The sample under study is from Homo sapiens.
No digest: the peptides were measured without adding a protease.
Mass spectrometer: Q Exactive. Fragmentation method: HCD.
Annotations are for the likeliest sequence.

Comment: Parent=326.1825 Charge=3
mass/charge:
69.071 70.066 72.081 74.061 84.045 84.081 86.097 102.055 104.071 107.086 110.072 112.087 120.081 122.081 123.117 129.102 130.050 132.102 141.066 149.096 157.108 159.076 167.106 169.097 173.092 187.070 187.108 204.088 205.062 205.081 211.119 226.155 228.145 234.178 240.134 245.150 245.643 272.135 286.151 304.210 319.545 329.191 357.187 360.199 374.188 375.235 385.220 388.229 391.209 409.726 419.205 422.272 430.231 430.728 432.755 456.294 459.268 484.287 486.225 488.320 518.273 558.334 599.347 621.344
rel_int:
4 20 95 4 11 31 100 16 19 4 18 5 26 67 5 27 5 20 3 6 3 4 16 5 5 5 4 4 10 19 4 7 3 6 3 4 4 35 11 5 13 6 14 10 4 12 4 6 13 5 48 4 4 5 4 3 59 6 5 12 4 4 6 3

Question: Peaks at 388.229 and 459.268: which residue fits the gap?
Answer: Measured gap 71.039 versus residue mass 71.037: a match to alanine (A).

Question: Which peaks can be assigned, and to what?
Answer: Imm-V 72.08; Imm-R-NH3 112.09; Imm-F 120.08; b2 272.14; b5-H2O^2+ 286.15; y3 388.23; a3 391.21; b3 419.21; b7^2+ 430.23; b7^2+ iso1 430.73; y4 459.27; b4 518.27; y5 558.33

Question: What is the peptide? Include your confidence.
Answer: RDFVARNV 0.99

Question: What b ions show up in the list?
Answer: b2, b3, b4 and b7.

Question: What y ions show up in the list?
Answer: y3, y4 and y5.

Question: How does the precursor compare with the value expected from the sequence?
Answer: The m/z calculates to 326.1823, so the error is +0.7 ppm.

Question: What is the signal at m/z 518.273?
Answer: The peak at m/z 518.273 comes from b4, that is, the first 4 residues (RDFV), charge 1+.